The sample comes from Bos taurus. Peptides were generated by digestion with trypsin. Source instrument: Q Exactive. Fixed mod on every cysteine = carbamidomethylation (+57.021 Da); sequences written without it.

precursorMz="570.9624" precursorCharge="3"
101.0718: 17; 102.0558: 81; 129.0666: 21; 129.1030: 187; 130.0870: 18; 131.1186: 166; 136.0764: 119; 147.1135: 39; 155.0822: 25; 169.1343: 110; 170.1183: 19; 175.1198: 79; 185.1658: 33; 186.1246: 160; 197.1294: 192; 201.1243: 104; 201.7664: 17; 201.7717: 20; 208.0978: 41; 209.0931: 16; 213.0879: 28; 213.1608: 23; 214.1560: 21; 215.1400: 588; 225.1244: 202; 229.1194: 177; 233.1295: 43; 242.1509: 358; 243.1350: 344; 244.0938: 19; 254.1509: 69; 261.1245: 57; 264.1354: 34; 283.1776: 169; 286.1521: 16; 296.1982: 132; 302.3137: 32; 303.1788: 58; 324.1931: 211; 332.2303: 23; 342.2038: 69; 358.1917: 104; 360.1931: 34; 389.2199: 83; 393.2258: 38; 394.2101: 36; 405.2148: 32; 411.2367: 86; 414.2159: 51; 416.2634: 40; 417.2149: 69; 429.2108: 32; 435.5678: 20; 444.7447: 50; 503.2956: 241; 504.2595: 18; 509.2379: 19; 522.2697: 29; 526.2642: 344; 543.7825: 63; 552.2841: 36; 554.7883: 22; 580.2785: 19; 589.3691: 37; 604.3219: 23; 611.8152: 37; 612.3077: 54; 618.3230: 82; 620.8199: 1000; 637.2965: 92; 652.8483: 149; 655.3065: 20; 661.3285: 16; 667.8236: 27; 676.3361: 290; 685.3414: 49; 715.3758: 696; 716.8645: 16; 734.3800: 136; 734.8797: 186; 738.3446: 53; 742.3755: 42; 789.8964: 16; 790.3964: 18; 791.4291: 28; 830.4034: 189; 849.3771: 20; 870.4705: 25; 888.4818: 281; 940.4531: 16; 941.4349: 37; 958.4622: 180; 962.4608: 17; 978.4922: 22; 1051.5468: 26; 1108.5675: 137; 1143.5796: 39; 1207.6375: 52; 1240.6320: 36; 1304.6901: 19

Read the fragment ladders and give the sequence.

Precursor record: m/z 570.9624 | charge 3+ | neutral mass 1709.865 Da.

y ions in order from the C-terminus, measured from water plus a proton (19.018):
y1 175.1198: +156.1020 = R
y2 303.1788: +128.0590 = Q
y3 416.2634: +113.0846 = L/I
y4 503.2956: +87.0322 = S
y5 618.3230: +115.0274 = D
y6 715.3758: +97.0528 = P
y7 830.4034: +115.0276 = D
y8 958.4622: +128.0588 = Q
y10 1143.5796: +185.1174 = a gap that fits G + K (order open)
y11 1240.6320: +97.0524 = P
Subtracting the last y ion from MH+: 470.24 = a gap of unknown composition

Take a proton (1.007) as the start and read the b series from the N-terminus:
b2 243.1350: +242.1277 = a gap that fits E + L/I, or K + N (order open)
b3 342.2038: +99.0688 = V

b 342.2038 plus y 1240.6320 differs from the neutral mass plus two protons by 129.04 = E

The steps fix [gap 242.1277]VEP[gap 185.1174]QDPDSLQR, where a mass stands for residues that they leave open. Leu and Ile weigh the same, so both are written L.

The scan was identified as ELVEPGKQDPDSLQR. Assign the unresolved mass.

242.1277 Da is EL, whose residues add up to 242.127.
185.1174 Da is GK, whose residues add up to 185.116.
The peptide's calculated mass is 1709.858 Da.

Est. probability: 0.99
Interpreted peaks:
175.1198	y1+
303.1788	y2+
416.2634	y3+
503.2956	y4+
618.3230	y5+
715.3758	y6+
358.1917	y6++
830.4034	y7+
958.4622	y8+
543.7825	y9++
1143.5796	y10+
1240.6320	y11+
620.8199	y11++
685.3414	y12++
734.8797	y13++
243.1350	b2+
342.2038	b3+
286.1521	y2-NH3+
940.4531	y8-H2O+
941.4349	y8-NH3+
611.8152	y11-H2O++
612.3077	y11-NH3++
676.3361	y12-H2O++
225.1244	b2-H2O+
324.1931	b3-H2O+
978.4922	b9-H2O+
102.0558	a1+
215.1400	a2+
155.0822	internal PG
185.1658	internal LV-CO
186.1246	internal GK
201.1243	internal SL
213.0879	internal DP
213.1608	internal LV
214.1560	internal LQ-CO
229.1194	internal VE
242.1509	internal LQ
244.0938	internal QD
283.1776	internal PGK
411.2367	internal PGKQ
429.2108	internal GKQD
526.2642	internal PGKQD
101.0718	immonium Q